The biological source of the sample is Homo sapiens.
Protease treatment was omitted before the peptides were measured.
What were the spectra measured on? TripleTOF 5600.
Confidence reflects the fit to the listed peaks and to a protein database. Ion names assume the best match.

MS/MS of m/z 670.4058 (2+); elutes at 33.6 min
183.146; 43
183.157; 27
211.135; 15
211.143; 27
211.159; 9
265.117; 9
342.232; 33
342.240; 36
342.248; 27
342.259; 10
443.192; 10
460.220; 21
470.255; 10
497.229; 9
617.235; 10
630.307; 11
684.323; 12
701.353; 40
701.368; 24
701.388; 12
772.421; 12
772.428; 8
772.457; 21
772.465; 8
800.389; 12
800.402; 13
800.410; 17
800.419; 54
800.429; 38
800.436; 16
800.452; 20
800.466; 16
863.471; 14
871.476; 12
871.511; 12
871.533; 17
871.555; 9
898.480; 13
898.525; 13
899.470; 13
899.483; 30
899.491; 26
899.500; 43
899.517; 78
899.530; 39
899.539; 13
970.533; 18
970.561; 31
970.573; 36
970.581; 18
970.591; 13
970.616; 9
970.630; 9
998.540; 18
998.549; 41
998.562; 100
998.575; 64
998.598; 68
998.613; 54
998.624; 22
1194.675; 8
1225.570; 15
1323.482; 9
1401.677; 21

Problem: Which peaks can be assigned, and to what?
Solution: {"y3": 342.240, "b4": 460.220, "b6": 630.307, "b7": 701.353, "b8": 800.429, "b9": 899.491, "b10": 998.562, "b4-NH3": 443.192, "b7-NH3": 684.323, "a8": 772.428, "a9": 871.511, "a10": 970.573}

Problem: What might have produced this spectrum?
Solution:
1) RSTDVAAVVVPIL	near certain

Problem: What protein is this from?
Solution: Sortilin-related receptor (SORL1, Q92673), residues 2132 to 2144.

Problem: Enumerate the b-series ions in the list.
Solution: b4, b6, b7, b8, b9 and b10.

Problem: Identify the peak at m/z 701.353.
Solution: m/z 701.353 corresponds to b7, i.e. the first 7 residues (RSTDVAA), charge 1+.